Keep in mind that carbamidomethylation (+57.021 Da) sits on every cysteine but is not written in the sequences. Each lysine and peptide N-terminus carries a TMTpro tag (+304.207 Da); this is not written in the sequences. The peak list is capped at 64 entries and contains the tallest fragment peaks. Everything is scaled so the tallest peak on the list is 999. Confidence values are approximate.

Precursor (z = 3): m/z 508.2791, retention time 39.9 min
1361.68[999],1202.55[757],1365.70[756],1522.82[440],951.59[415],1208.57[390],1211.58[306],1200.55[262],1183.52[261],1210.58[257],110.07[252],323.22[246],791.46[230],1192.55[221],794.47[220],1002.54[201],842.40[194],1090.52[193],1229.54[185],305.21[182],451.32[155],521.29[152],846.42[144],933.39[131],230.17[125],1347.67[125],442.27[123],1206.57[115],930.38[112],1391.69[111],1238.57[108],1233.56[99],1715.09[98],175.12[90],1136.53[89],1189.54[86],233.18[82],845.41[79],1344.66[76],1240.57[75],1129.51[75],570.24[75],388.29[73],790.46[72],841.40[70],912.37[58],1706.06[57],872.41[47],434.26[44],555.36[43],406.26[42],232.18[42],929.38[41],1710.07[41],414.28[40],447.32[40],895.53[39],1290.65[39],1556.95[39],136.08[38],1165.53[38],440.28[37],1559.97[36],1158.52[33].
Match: unassigned

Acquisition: The sample originates from Rattus norvegicus. Sample details: material: hippocampus; time: aged (70 weeks old at start); tmt mix: ethanol gavage and water gavage rats; fraction: 15. Proteolysis was carried out with trypsin. Data acquired on Q Exactive HF.